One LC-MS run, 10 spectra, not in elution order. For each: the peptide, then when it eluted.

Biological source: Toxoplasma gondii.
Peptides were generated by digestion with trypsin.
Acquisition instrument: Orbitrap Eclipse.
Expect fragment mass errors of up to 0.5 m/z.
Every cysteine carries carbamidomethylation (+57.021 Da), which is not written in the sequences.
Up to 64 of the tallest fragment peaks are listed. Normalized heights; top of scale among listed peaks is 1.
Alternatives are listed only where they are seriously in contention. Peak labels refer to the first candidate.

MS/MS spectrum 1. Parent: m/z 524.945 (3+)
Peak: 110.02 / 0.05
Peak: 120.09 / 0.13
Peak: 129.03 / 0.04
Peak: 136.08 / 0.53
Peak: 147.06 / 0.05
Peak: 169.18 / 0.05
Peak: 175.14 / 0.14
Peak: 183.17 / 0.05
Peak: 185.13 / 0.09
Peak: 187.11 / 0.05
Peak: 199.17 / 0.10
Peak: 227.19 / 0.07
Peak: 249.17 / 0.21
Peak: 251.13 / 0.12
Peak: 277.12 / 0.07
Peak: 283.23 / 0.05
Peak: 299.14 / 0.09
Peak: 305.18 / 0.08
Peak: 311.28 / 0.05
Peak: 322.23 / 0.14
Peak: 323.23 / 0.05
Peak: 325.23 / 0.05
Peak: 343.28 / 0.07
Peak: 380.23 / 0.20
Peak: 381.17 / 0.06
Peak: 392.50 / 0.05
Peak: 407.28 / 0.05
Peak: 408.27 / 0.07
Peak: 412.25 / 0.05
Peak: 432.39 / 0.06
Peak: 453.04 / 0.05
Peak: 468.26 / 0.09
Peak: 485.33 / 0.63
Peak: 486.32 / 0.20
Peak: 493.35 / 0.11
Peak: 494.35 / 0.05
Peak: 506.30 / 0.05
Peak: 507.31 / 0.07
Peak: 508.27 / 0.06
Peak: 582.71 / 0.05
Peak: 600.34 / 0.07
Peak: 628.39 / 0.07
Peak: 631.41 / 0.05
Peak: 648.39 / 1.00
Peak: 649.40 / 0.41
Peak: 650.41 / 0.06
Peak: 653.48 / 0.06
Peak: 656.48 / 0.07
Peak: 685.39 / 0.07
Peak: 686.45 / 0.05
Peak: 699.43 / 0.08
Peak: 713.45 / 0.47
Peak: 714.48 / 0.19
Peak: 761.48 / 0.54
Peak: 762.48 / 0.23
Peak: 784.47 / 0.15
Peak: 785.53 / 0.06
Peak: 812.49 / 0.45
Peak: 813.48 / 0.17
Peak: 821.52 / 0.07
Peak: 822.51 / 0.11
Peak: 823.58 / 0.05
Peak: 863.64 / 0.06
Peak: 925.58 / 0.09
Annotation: {"175.14": "y1", "322.23": "y2", "485.33": "y3", "648.39": "y4", "761.48": "y5", "251.13": "b2", "380.23": "b3", "493.35": "b4", "656.48": "b5", "713.45": "b6", "812.49": "b7", "925.58": "b8", "305.18": "y2-NH3", "468.26": "y3-NH3", "628.39": "a5", "120.09": "imm. F", "136.08": "imm. Y", "381.17": "b3 M+1", "486.32": "y3 M+1", "649.40": "y4 M+1", "714.48": "b6 M+1", "762.48": "y5 M+1", "813.48": "b7 M+1"}
Peptide: LHELYGVLYYFR [99%]
Recorded at 82.7 min

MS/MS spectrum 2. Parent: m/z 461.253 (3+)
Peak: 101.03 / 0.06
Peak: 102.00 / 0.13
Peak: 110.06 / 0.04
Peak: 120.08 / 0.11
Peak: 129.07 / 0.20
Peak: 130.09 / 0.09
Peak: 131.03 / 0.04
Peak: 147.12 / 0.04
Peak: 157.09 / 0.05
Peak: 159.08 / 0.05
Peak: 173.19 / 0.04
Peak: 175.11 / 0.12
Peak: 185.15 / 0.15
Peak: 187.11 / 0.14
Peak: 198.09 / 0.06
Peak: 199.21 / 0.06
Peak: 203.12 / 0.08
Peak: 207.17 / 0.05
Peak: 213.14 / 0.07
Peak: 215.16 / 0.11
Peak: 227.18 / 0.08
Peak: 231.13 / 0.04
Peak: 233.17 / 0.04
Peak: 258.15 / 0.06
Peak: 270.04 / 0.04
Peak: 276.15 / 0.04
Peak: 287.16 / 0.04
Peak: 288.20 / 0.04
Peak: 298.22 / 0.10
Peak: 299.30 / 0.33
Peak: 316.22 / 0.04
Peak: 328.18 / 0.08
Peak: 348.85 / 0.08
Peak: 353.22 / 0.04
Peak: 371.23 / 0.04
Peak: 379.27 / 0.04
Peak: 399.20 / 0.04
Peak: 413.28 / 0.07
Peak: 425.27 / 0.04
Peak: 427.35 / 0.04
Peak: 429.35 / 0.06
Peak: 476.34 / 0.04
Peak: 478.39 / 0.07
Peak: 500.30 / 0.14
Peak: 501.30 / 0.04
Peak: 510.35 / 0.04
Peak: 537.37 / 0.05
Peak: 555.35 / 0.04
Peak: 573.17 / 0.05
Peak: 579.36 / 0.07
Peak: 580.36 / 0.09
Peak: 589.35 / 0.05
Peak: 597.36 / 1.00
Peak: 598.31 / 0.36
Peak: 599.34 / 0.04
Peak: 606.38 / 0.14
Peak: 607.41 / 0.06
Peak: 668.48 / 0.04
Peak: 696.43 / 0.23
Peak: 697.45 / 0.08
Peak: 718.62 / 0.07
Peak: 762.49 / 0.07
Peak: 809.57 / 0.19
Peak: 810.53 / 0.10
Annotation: {"175.11": "y1", "276.15": "y2", "413.28": "y3", "500.30": "y4", "597.36": "y5", "299.30": "y5++", "696.43": "y6", "348.85": "y6++", "809.57": "y7", "129.07": "b2", "287.16": "b6++", "579.36": "y5-H2O", "580.36": "y5-NH3", "555.35": "b6-H2O", "110.06": "imm. H", "501.30": "y4 M+1", "598.31": "y5 M+1", "697.45": "y6 M+1", "810.53": "y7 M+1"}
Peptide: AGETTLLVPSHTR [99%]
Recorded at 27.5 min

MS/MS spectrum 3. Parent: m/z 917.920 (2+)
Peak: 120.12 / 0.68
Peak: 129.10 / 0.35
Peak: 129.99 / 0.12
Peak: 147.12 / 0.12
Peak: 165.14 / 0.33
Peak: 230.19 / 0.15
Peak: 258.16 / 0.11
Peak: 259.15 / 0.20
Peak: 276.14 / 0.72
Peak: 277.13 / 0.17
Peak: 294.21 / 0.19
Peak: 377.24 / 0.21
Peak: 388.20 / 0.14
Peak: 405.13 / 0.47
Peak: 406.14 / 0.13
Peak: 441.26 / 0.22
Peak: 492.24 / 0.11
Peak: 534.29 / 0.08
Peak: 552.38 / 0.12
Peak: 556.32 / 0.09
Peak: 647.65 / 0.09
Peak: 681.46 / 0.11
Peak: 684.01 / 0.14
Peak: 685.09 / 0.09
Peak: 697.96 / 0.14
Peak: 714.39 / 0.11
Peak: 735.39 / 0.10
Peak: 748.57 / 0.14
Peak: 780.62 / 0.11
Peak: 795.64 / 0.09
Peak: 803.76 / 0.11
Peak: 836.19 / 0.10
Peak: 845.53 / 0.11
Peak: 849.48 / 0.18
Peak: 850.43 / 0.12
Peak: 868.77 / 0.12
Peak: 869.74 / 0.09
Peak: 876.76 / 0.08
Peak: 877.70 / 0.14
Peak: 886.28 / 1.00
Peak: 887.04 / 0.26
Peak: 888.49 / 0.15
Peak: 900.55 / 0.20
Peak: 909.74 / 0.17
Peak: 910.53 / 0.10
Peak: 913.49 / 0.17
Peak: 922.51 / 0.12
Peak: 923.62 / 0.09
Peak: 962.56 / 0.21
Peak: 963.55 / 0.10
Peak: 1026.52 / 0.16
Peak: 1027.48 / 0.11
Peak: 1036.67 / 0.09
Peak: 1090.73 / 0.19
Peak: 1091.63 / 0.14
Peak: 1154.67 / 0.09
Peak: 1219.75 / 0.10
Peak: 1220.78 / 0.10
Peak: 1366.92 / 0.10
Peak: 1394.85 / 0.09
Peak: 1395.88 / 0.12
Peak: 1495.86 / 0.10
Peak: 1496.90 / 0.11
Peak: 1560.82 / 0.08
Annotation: {"147.12": "y1", "294.21": "y2", "441.26": "y3", "556.32": "y4", "913.49": "y7", "1026.52": "y8", "1154.67": "y9", "780.62": "y12++", "276.14": "b2", "405.13": "b3", "552.38": "b4", "681.46": "b5", "922.51": "b7", "1036.67": "b8", "697.96": "b11++", "129.10": "y1-H2O", "258.16": "b2-H2O", "259.15": "b2-NH3", "388.20": "b3-NH3", "534.29": "b4-H2O", "377.24": "a3", "406.14": "b3 M+1", "923.62": "b7 M+1", "1027.48": "y8 M+1"}
Peptide: FQEFEKLNNEDFM[+15.9949]K [99%]
Recorded at 50.2 min

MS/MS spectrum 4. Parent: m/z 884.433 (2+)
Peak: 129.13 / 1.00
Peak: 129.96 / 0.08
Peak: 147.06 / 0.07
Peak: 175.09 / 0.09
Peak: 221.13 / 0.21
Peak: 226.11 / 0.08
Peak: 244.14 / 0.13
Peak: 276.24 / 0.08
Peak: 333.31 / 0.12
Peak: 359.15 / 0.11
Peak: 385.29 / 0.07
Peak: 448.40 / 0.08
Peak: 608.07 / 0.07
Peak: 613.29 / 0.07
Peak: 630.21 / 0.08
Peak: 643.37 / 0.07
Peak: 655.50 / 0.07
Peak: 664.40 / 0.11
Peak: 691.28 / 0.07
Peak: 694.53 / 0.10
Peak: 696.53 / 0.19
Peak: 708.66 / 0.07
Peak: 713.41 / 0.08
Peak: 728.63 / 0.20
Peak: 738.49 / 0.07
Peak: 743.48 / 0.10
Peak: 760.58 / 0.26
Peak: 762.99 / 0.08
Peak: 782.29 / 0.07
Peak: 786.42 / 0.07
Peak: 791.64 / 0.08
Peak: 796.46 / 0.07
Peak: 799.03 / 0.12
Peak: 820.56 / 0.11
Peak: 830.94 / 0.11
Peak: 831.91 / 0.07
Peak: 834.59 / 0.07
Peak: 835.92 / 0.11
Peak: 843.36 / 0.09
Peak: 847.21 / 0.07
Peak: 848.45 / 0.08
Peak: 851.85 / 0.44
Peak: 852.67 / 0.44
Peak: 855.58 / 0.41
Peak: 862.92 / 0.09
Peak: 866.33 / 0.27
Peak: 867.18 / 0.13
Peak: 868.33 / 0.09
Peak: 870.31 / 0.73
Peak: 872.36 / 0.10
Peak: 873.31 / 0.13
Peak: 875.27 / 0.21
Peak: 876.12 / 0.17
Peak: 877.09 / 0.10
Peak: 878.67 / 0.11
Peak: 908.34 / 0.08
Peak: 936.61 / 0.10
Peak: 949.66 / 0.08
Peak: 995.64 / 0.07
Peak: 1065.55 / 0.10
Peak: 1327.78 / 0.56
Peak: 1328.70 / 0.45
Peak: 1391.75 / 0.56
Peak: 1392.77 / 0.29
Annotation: {"175.09": "y1", "333.31": "y3", "448.40": "y4", "694.53": "y6", "936.61": "y8", "1065.55": "y9", "1391.75": "y12", "696.53": "y12++", "760.58": "y13++", "359.15": "b3-H2O", "221.13": "a2", "875.27": "p-H2O++", "1392.77": "y12 M+1"}
Peptide: TFKPTQEEIM[+15.9949]VDSAR [99%]
Recorded at 35.8 min

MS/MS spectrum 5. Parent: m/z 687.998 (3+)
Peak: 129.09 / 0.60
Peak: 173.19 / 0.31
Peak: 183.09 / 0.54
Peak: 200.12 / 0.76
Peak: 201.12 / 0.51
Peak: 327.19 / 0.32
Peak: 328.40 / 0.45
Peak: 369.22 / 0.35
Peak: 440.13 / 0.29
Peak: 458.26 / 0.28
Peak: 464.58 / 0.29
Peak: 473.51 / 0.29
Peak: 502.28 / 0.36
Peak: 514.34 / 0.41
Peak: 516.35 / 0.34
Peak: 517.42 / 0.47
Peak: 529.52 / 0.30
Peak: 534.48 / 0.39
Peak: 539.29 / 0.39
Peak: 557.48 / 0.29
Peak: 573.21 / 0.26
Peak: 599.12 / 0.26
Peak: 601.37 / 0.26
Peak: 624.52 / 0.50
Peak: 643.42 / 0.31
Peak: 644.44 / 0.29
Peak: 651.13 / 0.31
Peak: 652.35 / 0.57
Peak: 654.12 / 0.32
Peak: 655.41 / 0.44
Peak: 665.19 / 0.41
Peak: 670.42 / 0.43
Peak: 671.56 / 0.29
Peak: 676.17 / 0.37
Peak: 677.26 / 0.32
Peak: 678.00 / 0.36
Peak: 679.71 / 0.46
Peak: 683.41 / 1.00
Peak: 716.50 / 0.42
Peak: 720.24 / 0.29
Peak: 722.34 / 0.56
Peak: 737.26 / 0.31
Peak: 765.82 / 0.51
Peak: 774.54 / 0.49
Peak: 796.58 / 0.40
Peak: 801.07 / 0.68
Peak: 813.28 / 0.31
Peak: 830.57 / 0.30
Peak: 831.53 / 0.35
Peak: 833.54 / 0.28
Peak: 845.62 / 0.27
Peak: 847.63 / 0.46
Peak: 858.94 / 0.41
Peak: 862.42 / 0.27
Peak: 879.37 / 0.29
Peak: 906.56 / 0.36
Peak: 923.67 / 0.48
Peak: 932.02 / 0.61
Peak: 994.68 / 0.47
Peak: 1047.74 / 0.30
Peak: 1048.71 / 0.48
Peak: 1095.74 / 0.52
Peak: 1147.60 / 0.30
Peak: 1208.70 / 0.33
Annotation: {"502.28": "y5", "601.37": "y6", "716.50": "y7", "831.53": "y8", "994.68": "y9", "1095.74": "y10", "1208.70": "y11", "765.82": "y14++", "801.07": "y15++", "932.02": "y17++", "200.12": "b2", "722.34": "y13++ or b13-H2O++"}
Peptide: AQFDASSM[+15.9949]ITYDDVGGLKK [99%]
Recorded at 55.8 min

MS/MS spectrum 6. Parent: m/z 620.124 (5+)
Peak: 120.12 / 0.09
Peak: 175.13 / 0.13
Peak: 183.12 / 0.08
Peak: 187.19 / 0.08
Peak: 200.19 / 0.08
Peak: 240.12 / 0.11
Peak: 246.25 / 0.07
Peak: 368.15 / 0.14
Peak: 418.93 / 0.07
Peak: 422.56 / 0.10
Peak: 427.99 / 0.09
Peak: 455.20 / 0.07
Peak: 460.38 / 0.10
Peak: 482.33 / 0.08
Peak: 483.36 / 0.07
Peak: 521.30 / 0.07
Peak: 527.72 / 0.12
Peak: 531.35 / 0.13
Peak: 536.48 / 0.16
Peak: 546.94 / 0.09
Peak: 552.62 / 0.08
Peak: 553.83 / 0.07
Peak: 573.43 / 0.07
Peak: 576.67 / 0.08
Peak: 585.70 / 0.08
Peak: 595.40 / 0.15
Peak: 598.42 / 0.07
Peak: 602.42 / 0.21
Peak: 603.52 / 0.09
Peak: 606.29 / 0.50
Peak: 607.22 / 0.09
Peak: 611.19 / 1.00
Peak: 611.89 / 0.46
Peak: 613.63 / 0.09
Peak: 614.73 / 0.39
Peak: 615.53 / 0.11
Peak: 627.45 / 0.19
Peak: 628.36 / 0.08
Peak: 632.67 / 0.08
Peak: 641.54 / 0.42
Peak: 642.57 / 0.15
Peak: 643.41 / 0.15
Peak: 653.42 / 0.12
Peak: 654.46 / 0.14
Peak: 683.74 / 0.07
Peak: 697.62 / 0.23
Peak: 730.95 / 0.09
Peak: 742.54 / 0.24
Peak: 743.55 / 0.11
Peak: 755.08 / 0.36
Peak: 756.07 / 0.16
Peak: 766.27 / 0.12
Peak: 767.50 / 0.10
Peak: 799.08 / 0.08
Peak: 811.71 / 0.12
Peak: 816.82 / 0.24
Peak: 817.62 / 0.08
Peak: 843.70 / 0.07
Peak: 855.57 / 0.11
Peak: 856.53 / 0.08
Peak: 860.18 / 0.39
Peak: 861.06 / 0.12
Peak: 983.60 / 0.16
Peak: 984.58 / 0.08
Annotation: {"175.13": "y1", "246.25": "y2", "531.35": "y9++", "595.40": "y10++", "755.08": "y13++", "811.71": "y14++", "860.18": "y15++", "606.29": "y16+++", "183.12": "b3++", "536.48": "b10++", "641.54": "b12++", "200.19": "a2", "120.12": "imm. F"}
Peptide: NLHASRPAHSPLPPIDGFQAFRPSQEAR [99%]
Recorded at 54.7 min

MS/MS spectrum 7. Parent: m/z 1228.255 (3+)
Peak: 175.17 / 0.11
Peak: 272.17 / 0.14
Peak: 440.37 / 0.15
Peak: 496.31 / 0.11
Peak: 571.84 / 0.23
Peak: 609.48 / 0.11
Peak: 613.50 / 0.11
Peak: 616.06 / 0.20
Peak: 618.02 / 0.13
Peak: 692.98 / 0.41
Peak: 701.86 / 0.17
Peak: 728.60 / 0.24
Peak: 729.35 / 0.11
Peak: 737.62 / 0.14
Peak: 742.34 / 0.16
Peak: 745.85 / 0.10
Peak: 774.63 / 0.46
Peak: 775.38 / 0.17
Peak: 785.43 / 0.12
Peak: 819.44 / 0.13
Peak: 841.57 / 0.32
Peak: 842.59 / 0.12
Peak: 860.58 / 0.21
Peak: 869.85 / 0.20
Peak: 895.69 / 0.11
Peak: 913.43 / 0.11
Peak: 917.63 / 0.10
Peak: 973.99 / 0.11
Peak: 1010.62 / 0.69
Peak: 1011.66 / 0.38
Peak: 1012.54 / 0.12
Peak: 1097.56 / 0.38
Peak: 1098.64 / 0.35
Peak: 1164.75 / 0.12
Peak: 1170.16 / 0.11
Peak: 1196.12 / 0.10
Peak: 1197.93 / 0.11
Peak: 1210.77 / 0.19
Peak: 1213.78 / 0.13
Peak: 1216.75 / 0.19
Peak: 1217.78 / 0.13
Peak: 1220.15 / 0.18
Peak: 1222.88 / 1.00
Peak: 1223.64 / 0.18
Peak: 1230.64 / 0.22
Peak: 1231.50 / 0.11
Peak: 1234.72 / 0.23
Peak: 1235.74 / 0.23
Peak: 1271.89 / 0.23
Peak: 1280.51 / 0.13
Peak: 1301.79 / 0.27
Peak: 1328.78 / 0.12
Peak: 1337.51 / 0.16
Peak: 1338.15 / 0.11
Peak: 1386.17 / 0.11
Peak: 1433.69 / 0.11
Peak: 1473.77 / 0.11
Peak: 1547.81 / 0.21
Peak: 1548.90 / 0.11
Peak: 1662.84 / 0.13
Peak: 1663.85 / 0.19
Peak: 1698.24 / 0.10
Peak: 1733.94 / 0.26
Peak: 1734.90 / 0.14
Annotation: {"175.17": "y1", "496.31": "y4", "785.43": "y7", "1010.62": "y9", "1097.56": "y10", "1234.72": "y11", "618.02": "y11++", "1433.69": "y13", "1547.81": "y15", "774.63": "y15++", "1662.84": "y16", "1733.94": "y17", "613.50": "b6", "841.57": "b8", "1230.64": "b13", "616.06": "b13++", "1301.79": "b14", "869.85": "b18++", "1337.51": "b28++", "1386.17": "b29++", "1213.78": "b13-NH3", "692.98": "b15-H2O++", "860.58": "b18-H2O++", "737.62": "b16++ or y21+++", "913.43": "y8 or y28-H2O+++", "1473.77": "b16 or y14-NH3", "842.59": "b8 M+1", "1011.66": "y9 M+1", "1231.50": "b13 M+1", "1548.90": "y15 M+1", "1734.90": "y17 M+1"}
Peptide: RGTVAQEVSSSGAATAYTLVADGGAQHSPQSMASFSR [99%]
Recorded at 72.5 min

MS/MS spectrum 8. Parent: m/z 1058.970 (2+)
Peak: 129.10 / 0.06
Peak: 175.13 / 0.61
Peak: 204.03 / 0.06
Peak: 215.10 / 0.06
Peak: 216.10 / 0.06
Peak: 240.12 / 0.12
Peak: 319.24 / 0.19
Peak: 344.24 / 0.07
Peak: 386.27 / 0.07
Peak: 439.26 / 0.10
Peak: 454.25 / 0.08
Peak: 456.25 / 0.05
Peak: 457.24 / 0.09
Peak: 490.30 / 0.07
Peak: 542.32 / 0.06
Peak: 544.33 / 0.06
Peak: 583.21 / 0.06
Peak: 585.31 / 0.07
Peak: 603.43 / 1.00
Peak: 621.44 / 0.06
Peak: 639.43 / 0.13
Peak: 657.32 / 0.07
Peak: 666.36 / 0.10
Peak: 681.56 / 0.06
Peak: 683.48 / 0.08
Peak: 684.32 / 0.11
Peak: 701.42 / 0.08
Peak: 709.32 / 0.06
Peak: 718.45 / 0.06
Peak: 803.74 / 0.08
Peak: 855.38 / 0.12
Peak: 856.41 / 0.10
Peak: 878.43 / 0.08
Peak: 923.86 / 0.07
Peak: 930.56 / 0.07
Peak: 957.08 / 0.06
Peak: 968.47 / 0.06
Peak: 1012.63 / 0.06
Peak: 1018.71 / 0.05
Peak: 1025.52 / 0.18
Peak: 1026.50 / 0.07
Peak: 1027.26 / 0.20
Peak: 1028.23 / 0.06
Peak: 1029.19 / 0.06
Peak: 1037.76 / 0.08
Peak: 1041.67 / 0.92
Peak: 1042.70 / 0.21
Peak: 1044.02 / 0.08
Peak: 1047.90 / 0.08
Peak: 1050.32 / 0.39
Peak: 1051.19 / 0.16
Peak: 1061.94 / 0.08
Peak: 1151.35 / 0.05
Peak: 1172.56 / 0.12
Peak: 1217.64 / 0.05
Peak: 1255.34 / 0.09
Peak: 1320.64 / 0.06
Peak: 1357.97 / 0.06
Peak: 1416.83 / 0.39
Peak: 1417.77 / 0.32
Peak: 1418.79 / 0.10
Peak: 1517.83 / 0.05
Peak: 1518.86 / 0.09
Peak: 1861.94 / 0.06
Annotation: {"175.13": "y1", "319.24": "y3", "855.38": "y8", "968.47": "y9", "1025.52": "y10", "1172.56": "y11", "1416.83": "y13", "1517.83": "y14", "344.24": "b3", "701.42": "b6", "878.43": "y16-H2O++", "240.12": "b2-NH3", "454.25": "b4-H2O", "583.21": "b5-NH3", "683.48": "b6-H2O", "684.32": "b6-NH3", "1050.32": "p-H2O++", "1026.50": "y10 M+1", "1417.77": "y13 M+1"}
Peptide: QQSQQTPFFGISCSSDGSR [99%]
Recorded at 60.4 min

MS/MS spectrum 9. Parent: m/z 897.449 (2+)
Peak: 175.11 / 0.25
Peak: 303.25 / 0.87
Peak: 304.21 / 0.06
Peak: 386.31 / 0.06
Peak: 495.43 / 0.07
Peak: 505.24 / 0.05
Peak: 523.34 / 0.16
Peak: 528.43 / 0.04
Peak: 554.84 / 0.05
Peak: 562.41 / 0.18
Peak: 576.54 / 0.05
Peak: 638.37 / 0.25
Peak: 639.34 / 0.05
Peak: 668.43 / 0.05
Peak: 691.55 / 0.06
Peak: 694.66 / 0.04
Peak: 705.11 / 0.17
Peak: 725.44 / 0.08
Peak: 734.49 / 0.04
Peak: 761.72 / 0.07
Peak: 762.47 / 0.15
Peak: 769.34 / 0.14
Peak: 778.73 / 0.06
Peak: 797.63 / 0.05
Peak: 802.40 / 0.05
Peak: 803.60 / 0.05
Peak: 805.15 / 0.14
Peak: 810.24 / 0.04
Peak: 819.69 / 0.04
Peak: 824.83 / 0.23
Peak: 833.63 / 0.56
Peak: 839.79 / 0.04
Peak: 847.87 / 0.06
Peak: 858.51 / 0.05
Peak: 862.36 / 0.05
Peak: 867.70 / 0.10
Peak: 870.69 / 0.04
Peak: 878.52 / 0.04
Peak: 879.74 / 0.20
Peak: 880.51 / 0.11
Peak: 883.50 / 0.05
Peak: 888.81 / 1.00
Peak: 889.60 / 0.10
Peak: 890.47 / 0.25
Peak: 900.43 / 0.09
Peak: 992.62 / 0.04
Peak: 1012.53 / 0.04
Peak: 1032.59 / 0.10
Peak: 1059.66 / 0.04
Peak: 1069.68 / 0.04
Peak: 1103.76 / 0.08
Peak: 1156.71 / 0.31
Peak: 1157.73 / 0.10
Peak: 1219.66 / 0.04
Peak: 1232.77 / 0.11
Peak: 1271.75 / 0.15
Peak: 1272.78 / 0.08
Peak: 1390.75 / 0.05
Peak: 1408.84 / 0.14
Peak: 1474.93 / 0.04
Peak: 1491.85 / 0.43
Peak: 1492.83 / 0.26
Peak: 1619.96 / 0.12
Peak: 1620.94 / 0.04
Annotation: {"175.11": "y1", "303.25": "y2", "562.41": "y5", "691.55": "y6", "762.47": "y7", "1012.53": "y9", "1069.68": "y10", "1156.71": "y11", "1271.75": "y12", "1408.84": "y13", "705.11": "y13++", "761.72": "y14++", "805.15": "y15++", "833.63": "y16++", "386.31": "b4", "523.34": "b5", "638.37": "b6", "725.44": "b7", "1032.59": "b10", "1103.76": "b11", "1232.77": "b12", "1491.85": "b15", "1619.96": "b16", "1390.75": "y13-H2O", "878.52": "b9-NH3", "1474.93": "b15-NH3", "495.43": "a5", "888.81": "p-H2O++", "639.34": "b6 M+1", "1157.73": "y11 M+1", "1492.83": "b15 M+1", "1620.94": "b16 M+1"}
Peptide: KGSLHDSGLHAEGSDKR [99%]
Recorded at 12.0 min

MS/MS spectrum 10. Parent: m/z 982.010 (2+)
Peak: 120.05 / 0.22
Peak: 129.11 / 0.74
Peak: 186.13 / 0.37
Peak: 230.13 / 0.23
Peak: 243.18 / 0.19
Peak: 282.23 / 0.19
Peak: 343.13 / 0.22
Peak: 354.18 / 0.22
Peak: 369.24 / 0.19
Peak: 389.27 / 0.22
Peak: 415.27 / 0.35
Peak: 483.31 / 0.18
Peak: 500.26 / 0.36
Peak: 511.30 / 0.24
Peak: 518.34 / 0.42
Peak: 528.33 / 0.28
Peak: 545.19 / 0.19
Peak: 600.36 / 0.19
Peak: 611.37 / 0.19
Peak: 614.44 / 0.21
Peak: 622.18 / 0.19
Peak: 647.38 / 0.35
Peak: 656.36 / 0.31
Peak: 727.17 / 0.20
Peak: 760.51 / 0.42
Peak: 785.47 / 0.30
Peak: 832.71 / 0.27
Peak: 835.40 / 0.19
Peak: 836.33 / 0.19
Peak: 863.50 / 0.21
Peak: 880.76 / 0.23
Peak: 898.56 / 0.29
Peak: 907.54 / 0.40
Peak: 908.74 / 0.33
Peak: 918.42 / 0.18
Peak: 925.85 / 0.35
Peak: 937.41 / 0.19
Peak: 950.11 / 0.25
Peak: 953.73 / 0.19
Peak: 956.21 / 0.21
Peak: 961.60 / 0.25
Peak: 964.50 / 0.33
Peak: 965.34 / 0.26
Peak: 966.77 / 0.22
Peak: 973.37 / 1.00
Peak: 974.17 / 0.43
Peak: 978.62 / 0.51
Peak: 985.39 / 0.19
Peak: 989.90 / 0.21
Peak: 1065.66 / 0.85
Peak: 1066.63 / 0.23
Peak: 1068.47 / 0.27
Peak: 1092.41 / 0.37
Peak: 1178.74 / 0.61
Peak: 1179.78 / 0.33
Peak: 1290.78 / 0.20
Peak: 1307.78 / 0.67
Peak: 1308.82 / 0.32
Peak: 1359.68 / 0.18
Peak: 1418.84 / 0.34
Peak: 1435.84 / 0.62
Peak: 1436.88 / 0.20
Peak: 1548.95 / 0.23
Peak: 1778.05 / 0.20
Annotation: {"389.27": "y3", "518.34": "y4", "647.38": "y5", "760.51": "y6", "907.54": "y7", "978.62": "y8", "1065.66": "y9", "1178.74": "y10", "1307.78": "y11", "1435.84": "y12", "1548.95": "y13", "832.71": "y14++", "1778.05": "y15", "953.73": "y16++", "186.13": "b2", "415.27": "b4", "528.33": "b5", "656.36": "b6", "785.47": "b7", "898.56": "b8", "129.11": "y1-H2O", "961.60": "y8-NH3", "1290.78": "y11-NH3", "1418.84": "y12-NH3", "880.76": "y15-H2O++", "282.23": "b3-H2O", "511.30": "b5-NH3", "973.37": "p-H2O++", "120.05": "imm. F", "1066.63": "y9 M+1", "1179.78": "y10 M+1", "1308.82": "y11 M+1", "1436.88": "y12 M+1"}
Peptide: GKNDLQELSAFLEENKK [99%]
Recorded at 67.5 min